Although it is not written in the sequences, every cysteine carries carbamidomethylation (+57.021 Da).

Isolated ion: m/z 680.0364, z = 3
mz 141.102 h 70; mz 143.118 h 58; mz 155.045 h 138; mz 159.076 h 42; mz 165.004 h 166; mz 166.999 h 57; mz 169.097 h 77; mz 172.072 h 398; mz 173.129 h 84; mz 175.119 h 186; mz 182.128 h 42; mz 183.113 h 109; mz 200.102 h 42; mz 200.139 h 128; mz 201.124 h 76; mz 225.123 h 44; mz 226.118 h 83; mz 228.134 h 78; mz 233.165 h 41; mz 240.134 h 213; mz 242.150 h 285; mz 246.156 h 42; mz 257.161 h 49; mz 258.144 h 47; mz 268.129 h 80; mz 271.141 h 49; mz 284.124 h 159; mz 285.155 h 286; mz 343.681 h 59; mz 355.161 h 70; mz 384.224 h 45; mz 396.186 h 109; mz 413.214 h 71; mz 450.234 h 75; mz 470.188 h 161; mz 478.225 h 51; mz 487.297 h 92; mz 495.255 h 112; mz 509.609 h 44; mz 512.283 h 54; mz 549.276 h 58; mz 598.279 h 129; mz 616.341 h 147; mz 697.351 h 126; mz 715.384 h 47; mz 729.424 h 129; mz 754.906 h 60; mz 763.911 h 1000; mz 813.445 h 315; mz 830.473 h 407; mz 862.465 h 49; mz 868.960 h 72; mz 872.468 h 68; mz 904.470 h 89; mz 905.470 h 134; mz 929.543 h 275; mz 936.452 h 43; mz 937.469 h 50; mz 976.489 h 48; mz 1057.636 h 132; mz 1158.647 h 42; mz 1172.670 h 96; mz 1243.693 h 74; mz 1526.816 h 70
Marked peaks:
m/z 141.10: internal-PA-CO
m/z 155.05: b2-NH3
m/z 169.10: internal-PA
m/z 172.07: b2
m/z 175.12: y1
m/z 200.14: internal-KA
m/z 228.13: internal-NI
m/z 242.15: internal-IQ
m/z 246.16: y2
m/z 257.16: a3
m/z 268.13: b3-NH3
m/z 284.12: internal-PAD
m/z 285.16: b3
m/z 355.16: internal-PADA
m/z 396.19: b4-NH3
m/z 413.21: b4
m/z 470.19: internal-PADAD
m/z 495.26: b5-NH3
m/z 512.28: b5
m/z 598.28: internal-PADADK
m/z 715.38: y13²⁺
m/z 754.91: y14-H2O²⁺
m/z 763.91: y14²⁺
m/z 813.45: y15²⁺
m/z 868.96: y16-NH3²⁺
m/z 929.54: y8
m/z 1057.64: y9
m/z 1172.67: y10
m/z 1243.69: y11
m/z 1526.82: y14
Proposed peptides:
  GNIQVPADADKATLERLAR 99%
PTMs: none
Formula: C86H148N28O29
Calculated monoisotopic mass: 2037.0967 Da
Error: -4.6 ppm
Intensity explained: 62%
Backbone bonds with an ion: 11 of 18
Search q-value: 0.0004

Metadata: Sample origin: Phormidium sp. OSCR. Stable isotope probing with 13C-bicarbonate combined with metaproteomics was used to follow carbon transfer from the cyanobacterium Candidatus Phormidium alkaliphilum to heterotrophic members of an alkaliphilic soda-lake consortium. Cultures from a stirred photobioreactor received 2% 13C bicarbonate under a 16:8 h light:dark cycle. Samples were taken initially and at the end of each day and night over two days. The sample: material: cell pellet; treatment: 13C-bicarbonate (2% 13C); setting: stirred photobioreactor, 16:8 h light:dark. Enzyme: trypsin. Recorded with HCD fragmentation (instrument: Q Exactive).